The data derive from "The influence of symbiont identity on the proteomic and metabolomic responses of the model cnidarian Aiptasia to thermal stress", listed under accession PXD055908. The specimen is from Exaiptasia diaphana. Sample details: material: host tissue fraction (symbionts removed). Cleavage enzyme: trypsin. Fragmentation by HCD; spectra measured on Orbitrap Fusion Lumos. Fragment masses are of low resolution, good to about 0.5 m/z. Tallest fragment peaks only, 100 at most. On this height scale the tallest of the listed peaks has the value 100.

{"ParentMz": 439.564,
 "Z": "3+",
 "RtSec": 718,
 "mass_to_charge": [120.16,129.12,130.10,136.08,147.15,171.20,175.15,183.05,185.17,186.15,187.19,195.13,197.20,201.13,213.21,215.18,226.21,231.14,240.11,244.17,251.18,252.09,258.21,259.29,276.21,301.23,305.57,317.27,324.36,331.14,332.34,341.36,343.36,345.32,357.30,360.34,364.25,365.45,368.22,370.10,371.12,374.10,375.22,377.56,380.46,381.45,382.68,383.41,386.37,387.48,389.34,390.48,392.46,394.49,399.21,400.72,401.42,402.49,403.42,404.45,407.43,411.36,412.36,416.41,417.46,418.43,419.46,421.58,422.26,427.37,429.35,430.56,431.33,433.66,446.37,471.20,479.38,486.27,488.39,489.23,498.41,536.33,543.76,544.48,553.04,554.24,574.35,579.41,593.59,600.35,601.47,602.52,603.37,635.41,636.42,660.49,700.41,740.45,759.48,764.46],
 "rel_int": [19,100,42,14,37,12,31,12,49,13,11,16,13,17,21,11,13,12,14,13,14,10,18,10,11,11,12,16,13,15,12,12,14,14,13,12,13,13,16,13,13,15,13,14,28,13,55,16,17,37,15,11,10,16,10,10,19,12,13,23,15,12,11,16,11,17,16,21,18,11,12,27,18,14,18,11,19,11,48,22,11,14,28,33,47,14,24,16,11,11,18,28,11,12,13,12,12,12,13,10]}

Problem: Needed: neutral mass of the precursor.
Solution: Taking the proton mass 1.00728 off the m/z and then multiplying by 3 gives 1315.670 Da.

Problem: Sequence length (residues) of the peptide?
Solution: A total of 12 residues.

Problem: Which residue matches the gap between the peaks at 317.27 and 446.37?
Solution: Spacing 129.10 -> glutamate (E), residue mass 129.04.

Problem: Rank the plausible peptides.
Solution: LVETDGQKEAAR
Assignment confidence: confident

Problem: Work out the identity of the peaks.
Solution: {"185.17": "a(2)+", "488.39": "y(9)++", "553.04": "y(10)++", "175.15": "y(1)+", "602.52": "y(11)++", "380.46": "y(7)++", "574.35": "y(5)+", "213.21": "b(2)+", "446.37": "y(4)+", "317.27": "y(3)+", "536.33": "b(10)++", "759.48": "y(7)+"}

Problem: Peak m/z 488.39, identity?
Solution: Peak at m/z 488.39, assigned y(9)++: the last 9 residues (TDGQKEAAR), charge 2+.